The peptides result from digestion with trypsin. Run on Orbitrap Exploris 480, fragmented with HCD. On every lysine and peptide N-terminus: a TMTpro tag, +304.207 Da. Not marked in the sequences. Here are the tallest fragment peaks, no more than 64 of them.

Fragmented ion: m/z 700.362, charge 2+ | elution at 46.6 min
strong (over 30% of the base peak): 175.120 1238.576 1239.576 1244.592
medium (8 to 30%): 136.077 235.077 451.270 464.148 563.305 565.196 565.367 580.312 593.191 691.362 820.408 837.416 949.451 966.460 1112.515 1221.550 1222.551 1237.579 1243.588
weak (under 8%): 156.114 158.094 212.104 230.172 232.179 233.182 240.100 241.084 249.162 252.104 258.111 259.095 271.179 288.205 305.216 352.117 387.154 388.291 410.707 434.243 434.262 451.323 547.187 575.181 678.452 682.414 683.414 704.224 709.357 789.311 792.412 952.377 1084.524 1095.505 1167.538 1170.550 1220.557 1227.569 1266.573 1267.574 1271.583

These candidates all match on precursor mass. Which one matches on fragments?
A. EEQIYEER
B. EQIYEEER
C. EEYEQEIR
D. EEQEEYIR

D = EEQEEYIR. Number of matched b and y ions: 7 for A, 3 for B, 7 for C and 13 for D.

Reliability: 99%
Peak labels: 175.120 y1, 949.451 b5, 136.077 immonium Y, 451.270 y3, 580.312 y4, 820.408 b4, 837.416 y6, 966.460 y7, 563.305 b2, 691.362 b3, 1112.515 b6, 434.262 b1, 305.216 cleaved tag, 271.179 y2-NH3, 158.094 y1-NH3, 288.205 y2, 434.243 y3-NH3, 387.154 EQE internal, 709.357 y5, 1084.524 a6, 792.412 a4